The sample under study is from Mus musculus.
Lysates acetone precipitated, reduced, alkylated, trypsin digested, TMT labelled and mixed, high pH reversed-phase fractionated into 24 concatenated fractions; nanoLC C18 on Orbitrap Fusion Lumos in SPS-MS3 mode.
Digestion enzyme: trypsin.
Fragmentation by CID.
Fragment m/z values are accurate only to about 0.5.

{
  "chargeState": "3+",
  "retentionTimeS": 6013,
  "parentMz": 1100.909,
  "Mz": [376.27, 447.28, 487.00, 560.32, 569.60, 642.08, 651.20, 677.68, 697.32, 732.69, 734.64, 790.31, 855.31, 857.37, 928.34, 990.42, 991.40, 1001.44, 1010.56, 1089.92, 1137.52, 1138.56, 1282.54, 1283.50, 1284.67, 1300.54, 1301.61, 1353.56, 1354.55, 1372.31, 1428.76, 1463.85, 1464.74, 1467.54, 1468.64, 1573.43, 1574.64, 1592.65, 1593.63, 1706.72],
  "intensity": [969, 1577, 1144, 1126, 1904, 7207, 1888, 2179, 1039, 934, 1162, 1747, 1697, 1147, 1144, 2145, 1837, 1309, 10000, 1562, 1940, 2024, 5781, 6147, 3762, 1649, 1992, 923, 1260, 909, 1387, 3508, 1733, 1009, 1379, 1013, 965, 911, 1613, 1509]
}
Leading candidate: [TMT6plex]-LALNYSVFYYEIQNAPEQAC[Carbamidomethyl]HLAK[TMT6plex] (secure)
Modified residues: a TMT 6/10/11-plex tag on the N-terminus, carbamidomethylation on C20 and a TMT 6/10/11-plex tag on K24 | Formula: C146[13C]8H232N34[15N]2O42S | Bond coverage: 13 of 23 | Protein match: 14-3-3 protein gamma (Ywhag, P61982) | Protein's organism: Mus musculus
Ions assigned:
376.27: y1
447.28: y2
560.32: y3
697.32: y4
857.37: y5
928.34: y6
1282.54: y9
642.08: y9++
1353.56: y10
1467.54: y11
734.64: y11++
855.31: y13++
990.42: b7
1137.52: b8
1300.54: b9
1592.65: b11
1283.50: b9-NH3
1284.67: b9-NH3 isotope